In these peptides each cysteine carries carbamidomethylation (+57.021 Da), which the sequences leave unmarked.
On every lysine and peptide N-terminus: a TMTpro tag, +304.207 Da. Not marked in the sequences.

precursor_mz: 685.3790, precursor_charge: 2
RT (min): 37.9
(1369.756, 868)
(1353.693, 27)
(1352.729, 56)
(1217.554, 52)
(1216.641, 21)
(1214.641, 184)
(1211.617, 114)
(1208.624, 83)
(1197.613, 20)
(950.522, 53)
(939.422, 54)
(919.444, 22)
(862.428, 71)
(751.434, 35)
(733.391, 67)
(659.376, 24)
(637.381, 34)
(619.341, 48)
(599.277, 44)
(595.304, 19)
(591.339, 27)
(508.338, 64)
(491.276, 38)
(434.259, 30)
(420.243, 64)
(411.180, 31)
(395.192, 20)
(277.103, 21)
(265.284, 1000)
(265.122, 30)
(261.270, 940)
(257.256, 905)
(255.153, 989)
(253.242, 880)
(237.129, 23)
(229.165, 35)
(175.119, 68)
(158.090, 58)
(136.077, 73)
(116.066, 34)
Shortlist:
#1 DAQNEGK (confidence 0.90)
Modified residues: only the fixed ones; Molecular formula: C45[13C]14H98N12[15N]4O20; Error: -4.4 ppm; Share of listed intensity explained: 19%; Bond coverage: 6 of 6; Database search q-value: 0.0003; Measured neutral mass: 1368.743 Da; Residues whose order the peaks leave open: none
Annotated peaks: {"420.243": "b1", "491.276": "b2", "508.338": "y2", "591.339": "a3", "619.341": "b3", "637.381": "y3", "733.391": "b4", "751.434": "y4", "862.428": "b5", "919.444": "b6", "950.522": "y6", "1369.756": "precursor"}

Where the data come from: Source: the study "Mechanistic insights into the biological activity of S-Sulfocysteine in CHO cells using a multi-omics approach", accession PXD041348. The sample under study is from Cricetulus griseus. The digesting enzyme was trypsin. Mass spectrometer used: timsTOF Pro.